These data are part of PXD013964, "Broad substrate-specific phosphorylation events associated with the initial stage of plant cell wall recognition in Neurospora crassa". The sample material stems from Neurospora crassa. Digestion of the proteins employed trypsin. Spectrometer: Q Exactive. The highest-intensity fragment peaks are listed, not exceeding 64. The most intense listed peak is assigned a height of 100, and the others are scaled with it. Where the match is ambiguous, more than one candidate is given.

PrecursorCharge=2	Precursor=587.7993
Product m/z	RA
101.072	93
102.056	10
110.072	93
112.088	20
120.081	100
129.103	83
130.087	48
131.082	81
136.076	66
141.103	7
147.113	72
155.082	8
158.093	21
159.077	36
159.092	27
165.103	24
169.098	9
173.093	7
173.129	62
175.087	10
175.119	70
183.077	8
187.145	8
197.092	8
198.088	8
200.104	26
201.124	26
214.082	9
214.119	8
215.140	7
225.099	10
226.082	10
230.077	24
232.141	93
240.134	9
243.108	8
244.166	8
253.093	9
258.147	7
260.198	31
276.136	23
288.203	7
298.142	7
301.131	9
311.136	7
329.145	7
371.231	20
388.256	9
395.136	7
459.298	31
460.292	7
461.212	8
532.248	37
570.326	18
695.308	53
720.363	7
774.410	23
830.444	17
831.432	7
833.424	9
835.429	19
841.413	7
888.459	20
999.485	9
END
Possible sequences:
#1 SAQNWEAQLK	0.99
Formula: C51H79N15O17 | Backbone bonds with an ion: 7 of 9 | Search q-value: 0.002 | Protein match: Mmc1 C-terminal domain-containing protein (NCU03624, Q1K7Q9)
Matched peaks: 147.113: y1; 260.198: y2; 388.256: y3; 459.298: y4; 774.410: y6; 888.459: y7; 159.077: b2; 129.103: y1-H2O; 130.087: y1-NH3; 371.231: y3-NH3; 570.326: y5-H2O; 999.485: y8-NH3; 131.082: a2; 311.136: internal-EAQ-H2O; 329.145: internal-EAQ; 101.072: imm(Q); 102.056: imm(E); 159.092: imm(W)